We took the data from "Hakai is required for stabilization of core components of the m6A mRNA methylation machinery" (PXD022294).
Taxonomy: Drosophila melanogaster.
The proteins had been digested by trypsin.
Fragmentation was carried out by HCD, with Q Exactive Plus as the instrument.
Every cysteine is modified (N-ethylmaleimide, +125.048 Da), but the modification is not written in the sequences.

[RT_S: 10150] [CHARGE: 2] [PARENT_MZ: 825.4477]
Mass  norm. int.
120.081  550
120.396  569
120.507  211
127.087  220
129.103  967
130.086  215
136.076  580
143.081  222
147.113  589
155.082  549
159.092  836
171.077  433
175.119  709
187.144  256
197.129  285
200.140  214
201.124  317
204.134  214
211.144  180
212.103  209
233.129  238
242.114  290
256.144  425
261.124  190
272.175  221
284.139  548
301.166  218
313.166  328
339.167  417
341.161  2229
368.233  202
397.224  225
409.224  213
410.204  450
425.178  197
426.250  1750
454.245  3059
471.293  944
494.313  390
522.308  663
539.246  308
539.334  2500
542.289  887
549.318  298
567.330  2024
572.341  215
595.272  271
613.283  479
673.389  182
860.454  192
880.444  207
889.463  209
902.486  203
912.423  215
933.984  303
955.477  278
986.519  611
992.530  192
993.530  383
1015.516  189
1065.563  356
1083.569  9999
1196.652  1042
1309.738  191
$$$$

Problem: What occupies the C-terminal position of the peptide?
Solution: Lysine (K)

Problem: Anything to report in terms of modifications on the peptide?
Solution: No, none to report.

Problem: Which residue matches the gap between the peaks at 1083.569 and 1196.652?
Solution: The match is leucine or isoleucine (L/I): gap 113.083, residue mass 113.084.

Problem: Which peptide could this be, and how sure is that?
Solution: GPWLLPPSETTPGLGK
How sure: 0.99

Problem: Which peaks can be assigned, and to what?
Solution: 147.113 = y1 +K, 204.134 = y2 +G, 471.293 = y5 +PGL, 572.341 = y6 +T, 673.389 = y7 +T, 889.463 = y9 +SE, 986.519 = y10 +P, 1083.569 = y11 +P, 542.289 = y11^2+, 1196.652 = y12 +L, 1309.738 = y13 +L, 155.082 = b2 +GP, 341.161 = b3 +W, 454.245 = b4 +L, 567.330 = b5 +L, 129.103 = y1-18, 130.086 = y1-17, 1065.563 = y11-18, 549.318 = b5-18, 127.087 = a2, 313.166 = a3, 426.250 = a4, 539.334 = a5, 211.144 = internal LP, 256.144 = internal PW-28, 284.139 = internal PW, 397.224 = internal PWL, 613.283 = internal PPSETT, 159.092 = imm W

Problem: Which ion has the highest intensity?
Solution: Peak m/z 1083.569 -> y11: the last 11 residues (PPSETTPGLGK), charge 1+.

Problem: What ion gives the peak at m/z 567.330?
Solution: Assignment for m/z 567.330: b5, i.e. the first 5 residues (GPWLL), charge 1+.